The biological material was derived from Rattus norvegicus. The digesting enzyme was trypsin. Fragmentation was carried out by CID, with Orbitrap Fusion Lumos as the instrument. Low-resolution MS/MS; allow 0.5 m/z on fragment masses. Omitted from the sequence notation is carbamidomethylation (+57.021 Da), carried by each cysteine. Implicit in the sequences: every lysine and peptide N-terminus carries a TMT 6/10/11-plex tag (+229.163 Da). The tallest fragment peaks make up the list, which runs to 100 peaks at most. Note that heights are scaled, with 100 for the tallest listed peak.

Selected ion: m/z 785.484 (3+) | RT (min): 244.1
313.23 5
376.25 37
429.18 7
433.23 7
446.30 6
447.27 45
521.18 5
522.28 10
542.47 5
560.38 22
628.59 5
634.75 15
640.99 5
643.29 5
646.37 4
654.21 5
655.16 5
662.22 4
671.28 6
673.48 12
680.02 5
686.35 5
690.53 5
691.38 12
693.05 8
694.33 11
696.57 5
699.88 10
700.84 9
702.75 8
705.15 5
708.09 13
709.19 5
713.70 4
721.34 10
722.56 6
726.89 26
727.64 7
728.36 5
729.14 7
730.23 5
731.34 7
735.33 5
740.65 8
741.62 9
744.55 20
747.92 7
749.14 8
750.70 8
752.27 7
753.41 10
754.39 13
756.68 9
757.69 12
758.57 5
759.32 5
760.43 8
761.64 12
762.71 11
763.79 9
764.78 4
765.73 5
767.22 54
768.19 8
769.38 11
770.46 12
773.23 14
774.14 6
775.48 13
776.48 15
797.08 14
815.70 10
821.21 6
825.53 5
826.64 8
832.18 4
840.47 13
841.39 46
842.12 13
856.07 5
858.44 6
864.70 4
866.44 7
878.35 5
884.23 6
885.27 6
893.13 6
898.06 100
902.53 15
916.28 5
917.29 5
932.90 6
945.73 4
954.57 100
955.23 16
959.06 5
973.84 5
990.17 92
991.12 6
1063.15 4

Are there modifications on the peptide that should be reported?
No.

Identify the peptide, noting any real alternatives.
LDAVVIGSGIGGLASAAILAK (99%)

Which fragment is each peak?
- 376.25: y1
- 447.27: y2
- 560.38: y3
- 673.48: y4
- 691.38: b13++
- 726.89: b14++
- 744.55: y5
- 761.64: b15-H2O++
- 770.46: b15++
- 797.08: b16-H2O++
- 840.47: b6
- 841.39: b17++
- 898.06: b18++
- 902.53: y7
- 954.57: b19++
- 990.17: b20++

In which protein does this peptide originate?
All-trans-retinol 13,14-reductase (Retsat, A0ABK0LTG2), residues 67 to 87.